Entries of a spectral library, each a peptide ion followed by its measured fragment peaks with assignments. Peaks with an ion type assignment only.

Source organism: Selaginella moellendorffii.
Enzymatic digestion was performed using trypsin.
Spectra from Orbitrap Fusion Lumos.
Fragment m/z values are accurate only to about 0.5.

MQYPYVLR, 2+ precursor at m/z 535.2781
243.14 7 b2-NH3
260.22 26 b2
423.30 28 b3
424.22 6 b3 iso1
470.15 7 y7(2+)
526.77 31 p-H2O(2+)
647.57 66 y5
648.58 23 y5 iso1
782.58 5 b6
810.66 100 y6
811.65 53 y6 iso1
938.74 5 y7
Match confidence: high, 95%